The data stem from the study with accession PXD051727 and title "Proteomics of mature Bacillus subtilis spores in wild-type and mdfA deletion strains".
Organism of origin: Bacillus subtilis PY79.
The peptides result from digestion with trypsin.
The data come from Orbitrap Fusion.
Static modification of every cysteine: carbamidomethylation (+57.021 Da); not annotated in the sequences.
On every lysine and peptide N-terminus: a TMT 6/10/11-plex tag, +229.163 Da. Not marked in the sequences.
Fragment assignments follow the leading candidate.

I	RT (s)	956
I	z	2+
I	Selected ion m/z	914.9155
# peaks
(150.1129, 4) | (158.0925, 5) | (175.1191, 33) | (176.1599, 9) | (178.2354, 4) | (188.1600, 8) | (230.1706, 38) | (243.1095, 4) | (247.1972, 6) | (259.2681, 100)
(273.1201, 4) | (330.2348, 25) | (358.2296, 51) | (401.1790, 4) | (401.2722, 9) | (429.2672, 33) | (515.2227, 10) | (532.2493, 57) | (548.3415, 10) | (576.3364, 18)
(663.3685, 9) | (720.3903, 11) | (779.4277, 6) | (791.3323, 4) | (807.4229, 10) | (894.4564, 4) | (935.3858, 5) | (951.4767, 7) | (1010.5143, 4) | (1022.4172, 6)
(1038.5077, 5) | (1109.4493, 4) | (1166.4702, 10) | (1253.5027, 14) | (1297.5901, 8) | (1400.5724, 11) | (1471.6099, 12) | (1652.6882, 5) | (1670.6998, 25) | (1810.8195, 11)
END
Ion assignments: 175.1191: y1 +R, 532.2493: y4 +NQD, 791.3323: y7 +SGD, 935.3858: y9 +GS, 1022.4172: y10 +S, 1109.4493: y11 +S, 1166.4702: y12 +G, 1253.5027: y13 +S, 1400.5724: y14 +F, 1471.6099: y15 +A, 358.2296: b1 +Q, 429.2672: b2 +A, 576.3364: b3 +F, 663.3685: b4 +S, 720.3903: b5 +G, 807.4229: b6 +S, 894.4564: b7 +S, 951.4767: b8 +G, 1038.5077: b9 +S, 1297.5901: b12 +SGD, 158.0925: y1-NH3, 273.1201: y2-NH3, 401.1790: y3-NH3, 515.2227: y4-NH3, 330.2348: a1, 401.2722: a2, 548.3415: a3, 779.4277: a6, 1010.5143: a9, 243.1095: internal NQ, 230.1706: whole tag
Match: QAFSGSSGSSGDNQDR (99%)
Elemental formula: C69[13C]4H114N23[15N]O31; Mass error: -1.2 ppm; Intensity explained: 71%; Backbone bonds with an ion: 11 of 15; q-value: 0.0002; From protein: Uncharacterized protein YhcM (yhcM, P54597); Residues: 62-77; Taxon: Bacillus subtilis; Order taken from the database: S10-D12, N13-D15